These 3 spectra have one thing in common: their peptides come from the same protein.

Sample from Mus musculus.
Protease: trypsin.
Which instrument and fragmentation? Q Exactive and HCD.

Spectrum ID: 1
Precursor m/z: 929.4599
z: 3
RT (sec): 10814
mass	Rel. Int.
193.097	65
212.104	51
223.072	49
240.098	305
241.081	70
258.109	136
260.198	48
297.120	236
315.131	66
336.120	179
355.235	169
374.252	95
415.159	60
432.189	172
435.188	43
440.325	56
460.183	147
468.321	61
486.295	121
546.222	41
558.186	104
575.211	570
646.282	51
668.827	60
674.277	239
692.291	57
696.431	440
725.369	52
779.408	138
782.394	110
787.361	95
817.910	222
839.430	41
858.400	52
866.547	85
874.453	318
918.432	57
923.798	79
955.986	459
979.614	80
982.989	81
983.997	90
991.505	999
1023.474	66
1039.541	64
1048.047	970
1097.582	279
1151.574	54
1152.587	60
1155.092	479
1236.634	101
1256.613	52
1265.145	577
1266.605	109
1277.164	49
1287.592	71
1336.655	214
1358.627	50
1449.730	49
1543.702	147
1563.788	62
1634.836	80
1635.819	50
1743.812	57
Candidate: EQGYDVIAYLANIGQKEDFEEARK (prob. 0.99)
Peak assignments: y3+ 374.252; y6+ 779.408; y8+ 1023.474; y9+ 1151.574; y11+ 1336.655; y11++ 668.827; y12+ 1449.730; y12++ 725.369; y13+ 1563.788; y13++ 782.394; y14+ 1634.836; y14++ 817.910; y15++ 874.453; y16++ 955.986; y17++ 991.505; y18++ 1048.047; y19++ 1097.582; y20++ 1155.092; y21++ 1236.634; y22++ 1265.145; b2+ 258.109; b3+ 315.131; b6+ 692.291; b15+ 1635.819; y17-NH3++ 982.989; y18-NH3++ 1039.541; y22-NH3++ 1256.613; b2-H2O+ 240.098; b2-NH3+ 241.081; b3-H2O+ 297.120; b4-H2O+ 460.183; b5-H2O+ 575.211; b6-H2O+ 674.277; b7-H2O+ 787.361; b8-H2O+ 858.400; p-NH3+++ 923.798; GYD internal 336.120; GYDV internal 435.188; y9+ isotope 1152.587

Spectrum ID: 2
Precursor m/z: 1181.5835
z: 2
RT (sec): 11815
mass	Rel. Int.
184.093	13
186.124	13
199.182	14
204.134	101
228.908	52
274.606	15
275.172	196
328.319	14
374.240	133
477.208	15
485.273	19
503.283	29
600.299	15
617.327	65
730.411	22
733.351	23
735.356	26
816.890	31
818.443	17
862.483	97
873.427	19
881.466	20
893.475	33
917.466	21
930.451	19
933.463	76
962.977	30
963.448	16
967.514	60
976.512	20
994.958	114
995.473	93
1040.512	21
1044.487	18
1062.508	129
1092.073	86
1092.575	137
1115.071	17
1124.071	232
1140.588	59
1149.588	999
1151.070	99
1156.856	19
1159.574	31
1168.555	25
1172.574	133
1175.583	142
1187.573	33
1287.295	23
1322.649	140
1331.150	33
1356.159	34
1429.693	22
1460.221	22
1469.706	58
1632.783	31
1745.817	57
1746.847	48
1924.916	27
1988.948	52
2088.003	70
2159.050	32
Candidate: DGTTRTTSLELFM[Oxidation]YLNEVAGK (prob. 0.99)
Peak assignments: y2+ 204.134; y3+ 275.172; y4+ 374.240; y5+ 503.283; y6+ 617.327; y7+ 730.411; y8+ 893.475; y9+ 1040.512; y10+ 1187.573; y12+ 1429.693; y20++ 1124.071; b7+ 733.351; b9+ 933.463; b10+ 1062.508; b11+ 1175.583; b12+ 1322.649; b13+ 1469.706; b13++ 735.356; b14+ 1632.783; b14++ 816.890; b15+ 1745.817; b15++ 873.427; b16++ 930.451; b17+ 1988.948; b17++ 994.958; b18+ 2088.003; b18++ 1044.487; b19+ 2159.050; y2-H2O+ 186.124; y5-H2O+ 485.273; y6-NH3+ 600.299; y9-CH4SO+ 976.512; y20-CH4SO++ 1092.073; y20-H2O++ 1115.071; p-CH4SO++ 1149.588; p-H2O++ 1172.574; y20-CH4SO++ isotope 1092.575

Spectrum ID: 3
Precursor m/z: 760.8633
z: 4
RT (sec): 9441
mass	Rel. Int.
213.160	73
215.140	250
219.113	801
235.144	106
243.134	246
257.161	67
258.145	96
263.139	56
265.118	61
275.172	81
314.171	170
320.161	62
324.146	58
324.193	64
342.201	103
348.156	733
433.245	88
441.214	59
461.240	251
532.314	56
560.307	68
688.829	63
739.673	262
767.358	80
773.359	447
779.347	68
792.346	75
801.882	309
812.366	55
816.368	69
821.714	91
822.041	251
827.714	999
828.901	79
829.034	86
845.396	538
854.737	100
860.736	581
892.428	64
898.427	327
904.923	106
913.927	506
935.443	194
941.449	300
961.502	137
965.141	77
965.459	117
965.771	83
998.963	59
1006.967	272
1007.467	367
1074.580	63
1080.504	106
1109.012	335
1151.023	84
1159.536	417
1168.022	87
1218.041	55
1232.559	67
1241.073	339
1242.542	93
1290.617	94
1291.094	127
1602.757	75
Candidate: FAELVYTGFWHSPEC[Carbamidomethyl]EFVRHC[Carbamidomethyl]IQK (prob. 0.99)
Peak assignments: y2+ 275.172; y10++ 688.829; y12+ 1602.757; y12++ 801.882; y13++ 845.396; y14++ 913.927; y15++ 1006.967; y16++ 1080.504; y17++ 1109.012; y17+++ 739.673; y18++ 1159.536; y18+++ 773.359; y19++ 1241.073; y19+++ 827.714; y20+++ 860.736; y21+++ 898.427; y22+++ 941.449; b2+ 219.113; b3+ 348.156; b4+ 461.240; b5+ 560.307; y2-H2O+ 257.161; y2-NH3+ 258.145; y14-H2O++ 904.923; y18-NH3++ 1151.023; y19-NH3++ 1232.559; a3+ 320.161; a4+ 433.245; a5+ 532.314; LV internal 213.160; EL-CO internal 215.140; VY-CO internal 235.144; EL internal 243.134; VY internal 263.139; YT internal 265.118; AEL internal 314.171; WH internal 324.146; ELV-H2O internal 324.193; ELV internal 342.201; y15++ isotope 1007.467

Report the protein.
Argininosuccinate synthase (Ass1, P16460).

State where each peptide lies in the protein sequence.
EQGYDVIAYLANIGQKEDFEEARK (26-49), DGTTRTTSLELFMYLNEVAGK (240-260), FAELVYTGFWHSPECEFVRHCIQK (317-340).

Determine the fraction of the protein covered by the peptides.
Together they cover 69 out of 412 residues (17%).